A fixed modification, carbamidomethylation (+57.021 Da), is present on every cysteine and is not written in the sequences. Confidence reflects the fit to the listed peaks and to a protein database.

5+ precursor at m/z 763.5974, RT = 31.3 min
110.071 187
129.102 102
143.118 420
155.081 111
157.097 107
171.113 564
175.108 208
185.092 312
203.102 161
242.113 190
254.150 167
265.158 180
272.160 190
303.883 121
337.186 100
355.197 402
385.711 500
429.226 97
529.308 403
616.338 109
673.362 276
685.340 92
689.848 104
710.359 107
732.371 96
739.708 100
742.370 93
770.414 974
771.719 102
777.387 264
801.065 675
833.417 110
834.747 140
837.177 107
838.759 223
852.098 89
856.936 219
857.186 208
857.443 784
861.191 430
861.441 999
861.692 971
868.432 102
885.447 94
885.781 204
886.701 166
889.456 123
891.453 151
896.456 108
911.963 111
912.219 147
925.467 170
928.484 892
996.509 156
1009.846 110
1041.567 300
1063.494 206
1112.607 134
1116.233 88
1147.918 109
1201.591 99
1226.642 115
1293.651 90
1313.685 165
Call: VATTPGSPSLGRHPGAHQGNLASGLHSNAIASPGSPSLGR (90%)
Modified residues: none | Chemical formula: C161H261N55O53 | Monoisotopic mass: 3812.9419 Da | Error: +2.3 ppm | Share of listed intensity explained: 52% | Protein: Tensin-1 (TNS1, Q9HBL0) | Position in protein: 1367-1406 | Measured neutral mass: 3812.951 Da | Order taken from the database: V1-A2, P5-H26, P36-R40
Identified fragments: Imm-H = 110.071, a(2)+ = 143.118, PG internal = 155.081, SP-CO internal = 157.097, b(2)+ = 171.113, TT-CO internal = 175.108, SP internal = 185.092, TT internal = 203.102, PGS internal = 242.113, b(3)-H2O+ = 254.150, y(5)++ = 265.158, b(3)+ = 272.160, y(7)++ = 337.186, b(4)-H2O+ = 355.197, y(8)++ = 385.711, y(9)++ = 429.226, y(5)+ = 529.308, y(6)+ = 616.338, y(7)+ = 673.362, y(8)+ = 770.414, y(9)+ = 857.443, y(10)+ = 928.484, y(11)+ = 1041.567, y(12)+ = 1112.607, y(36)+++ = 1147.918, y(13)+ = 1226.642, y(14)+ = 1313.685

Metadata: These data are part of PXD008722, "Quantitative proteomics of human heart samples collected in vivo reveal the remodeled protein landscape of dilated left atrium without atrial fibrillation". Taxonomy: Homo sapiens. The sample: material: right atrium biopsy; clinical group: mitral valve regurgitation; fraction: 5. The digest was prepared with trypsin. Precursors were fragmented using HCD; instrument: Q Exactive.